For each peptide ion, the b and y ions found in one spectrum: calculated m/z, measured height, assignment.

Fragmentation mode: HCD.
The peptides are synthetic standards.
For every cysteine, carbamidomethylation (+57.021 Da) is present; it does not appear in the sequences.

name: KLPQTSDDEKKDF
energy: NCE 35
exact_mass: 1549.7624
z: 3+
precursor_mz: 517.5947
msms:
  166.086: 198  # y1
  234.152: 17  # b4++
  242.186: 339  # b2
  269.155: 35  # y4++
  281.113: 115  # y2
  284.676: 10  # b5++
  333.676: 129  # y5++
  339.239: 19  # b3
  391.190: 143  # y6++
  409.208: 273  # y3
  448.703: 39  # y7++
  467.298: 58  # b4
  492.219: 53  # y8++
  537.303: 152  # y4
  542.743: 85  # y9++
  568.345: 16  # b5
  571.788: 8  # b10++
  606.773: 79  # y10++
  635.836: 9  # b11++
  655.299: 999  # y11++
  666.346: 88  # y5
  693.349: 14  # b12++
  711.841: 76  # y12++
  770.404: 17  # b7
  781.373: 76  # y6
  885.431: 34  # b8
  896.400: 57  # y7
  983.432: 91  # y8
  1014.474: 11  # b9
  1084.479: 205  # y9
  1142.569: 5  # b10
  1212.538: 13  # y10

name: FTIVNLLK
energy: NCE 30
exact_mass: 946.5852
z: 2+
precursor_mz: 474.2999
msms:
  147.113: 120  # y1
  249.123: 348  # b2
  260.197: 137  # y2
  362.207: 24  # b3
  373.281: 86  # y3
  461.276: 9  # b4
  487.324: 281  # y4
  586.392: 575  # y5
  699.476: 999  # y6
  800.524: 581  # y7

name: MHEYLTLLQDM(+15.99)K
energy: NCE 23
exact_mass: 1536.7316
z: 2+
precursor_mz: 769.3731
msms:
  147.113: 36  # y1
  269.107: 999  # b2
  294.148: 256  # y2
  398.149: 528  # b3
  409.175: 125  # y3
  537.234: 180  # y4
  561.213: 218  # b4
  622.803: 19  # b10++
  650.318: 231  # y5
  674.297: 287  # b5
  696.320: 8  # b11++
  703.853: 364  # y11++
  763.402: 139  # y6
  775.344: 134  # b6
  864.450: 328  # y7
  888.428: 139  # b7
  977.534: 207  # y8
  1001.512: 150  # b8
  1129.571: 72  # b9
  1140.597: 263  # y9
  1244.598: 116  # b10
  1269.640: 498  # y10
  1406.698: 9  # y11

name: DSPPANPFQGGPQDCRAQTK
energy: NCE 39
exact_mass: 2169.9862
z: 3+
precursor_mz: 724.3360
msms:
  147.113: 794  # y1
  203.066: 147  # b2
  248.160: 419  # y2
  300.119: 77  # b3
  382.198: 193  # y6++
  552.267: 243  # y9++
  603.357: 91  # y5
  609.288: 218  # y11++
  673.318: 117  # y12++
  746.852: 162  # y13++
  763.388: 999  # y6
  795.378: 476  # y14++
  852.400: 98  # y15++
  878.415: 365  # y7
  1006.473: 103  # y8
  1103.526: 316  # y9
  1160.548: 251  # y10
  1217.569: 548  # y11
  1345.628: 154  # y12

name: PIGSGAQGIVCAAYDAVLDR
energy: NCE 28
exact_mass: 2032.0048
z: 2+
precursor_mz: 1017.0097
msms:
  175.119: 338  # y1
  211.144: 189  # b2
  268.166: 174  # b3
  290.146: 107  # y2
  355.198: 196  # b4
  403.230: 236  # y3
  412.219: 88  # b5
  483.256: 278  # b6
  502.298: 153  # y4
  573.336: 434  # y5
  611.315: 306  # b7
  668.336: 207  # b8
  688.362: 261  # y6
  781.420: 368  # b9
  851.426: 236  # y7
  880.489: 262  # b10
  911.941: 144  # y18++
  922.463: 259  # y8
  993.500: 373  # y9
  1153.531: 717  # y10
  1252.599: 999  # y11
  1365.683: 230  # y12
  1422.705: 677  # y13
  1550.763: 270  # y14
  1678.822: 119  # y16

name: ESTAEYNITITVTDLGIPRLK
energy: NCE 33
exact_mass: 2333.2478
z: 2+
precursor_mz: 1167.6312
msms:
  318.130: 156  # b3
  389.167: 164  # b4
  513.351: 690  # y4
  518.209: 248  # b5
  683.456: 310  # y6
  795.316: 170  # b7
  796.540: 861  # y7
  1012.615: 340  # y9
  1111.683: 174  # y10
  1212.731: 999  # y11
  1325.815: 475  # y12
  1426.863: 997  # y13
  1539.947: 232  # y14

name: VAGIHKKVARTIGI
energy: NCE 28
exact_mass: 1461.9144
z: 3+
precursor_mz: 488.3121
msms:
  132.102: 20  # y1
  171.113: 134  # b2
  189.123: 17  # y2
  228.134: 17  # b3
  367.737: 41  # b7++
  417.271: 24  # b8++
  429.282: 19  # y8++
  478.277: 11  # b5
  493.329: 27  # y9++
  559.356: 11  # y5
  561.859: 107  # y10++
  581.364: 15  # b11++
  606.372: 9  # b6
  618.401: 31  # y11++
  630.393: 56  # y6
  637.906: 38  # b12++
  646.912: 860  # y12++
  666.417: 43  # b13++
  682.430: 999  # y13++
  729.462: 65  # y7
  734.467: 9  # b7
  857.557: 44  # y8
  985.652: 24  # y9

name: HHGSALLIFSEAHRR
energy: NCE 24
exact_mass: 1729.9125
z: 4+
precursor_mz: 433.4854
msms:
  175.119: 30  # y1
  210.093: 10  # b4++
  245.611: 19  # b5++
  270.162: 25  # y4++
  275.125: 53  # b2
  301.491: 14  # y7+++
  302.154: 76  # b6++
  332.147: 7  # b3
  334.683: 4  # y5++
  339.186: 40  # y8+++
  358.696: 95  # b7++
  376.881: 16  # y9+++
  378.199: 165  # y6++
  414.575: 5  # y10+++
  415.238: 14  # b8++
  419.179: 18  # b4
  451.733: 916  # y7++
  490.216: 246  # b5
  508.275: 999  # y8++
  531.958: 8  # y14+++
  532.288: 4  # b10++
  539.316: 8  # y4
  564.817: 593  # y9++
  603.300: 399  # b6
  621.359: 45  # y10++
  656.878: 13  # y11++
  716.384: 196  # b7
  829.468: 11  # b8

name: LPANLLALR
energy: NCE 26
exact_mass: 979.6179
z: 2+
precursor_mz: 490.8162
msms:
  175.119: 32  # y1
  211.144: 116  # b2
  282.181: 27  # b3
  288.203: 16  # y2
  359.240: 46  # y3
  396.224: 53  # b4
  434.274: 999  # y8++
  472.324: 106  # y4
  509.308: 28  # b5
  585.408: 49  # y5
  693.429: 11  # b7
  699.451: 92  # y6
  770.488: 193  # y7
  867.541: 91  # y8

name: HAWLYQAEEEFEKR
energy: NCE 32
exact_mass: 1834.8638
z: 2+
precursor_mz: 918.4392
msms:
  175.119: 213  # y1
  209.103: 999  # b2
  303.214: 159  # y2
  395.183: 382  # b3
  508.267: 251  # b4
  579.325: 37  # y4
  671.330: 74  # b5
  708.367: 69  # y5
  799.389: 45  # b6
  814.391: 70  # y12++
  837.410: 123  # y6
  966.453: 111  # y7
  999.468: 35  # b8
  1037.490: 338  # y8
  1165.548: 192  # y9
  1328.612: 565  # y10
  1441.696: 343  # y11
  1627.775: 401  # y12
  1698.812: 135  # y13

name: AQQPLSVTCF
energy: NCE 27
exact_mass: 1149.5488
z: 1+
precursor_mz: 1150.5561
msms:
  200.103: 108  # b2
  326.117: 67  # y2
  328.162: 274  # b3
  425.214: 48  # b4
  427.165: 112  # y3
  526.233: 26  # y4
  538.298: 115  # b5
  613.265: 71  # y5
  625.330: 108  # b6
  724.399: 273  # b7
  726.349: 12  # y6
  823.402: 999  # y7
  825.446: 91  # b8
  951.460: 110  # y8
  985.477: 49  # b9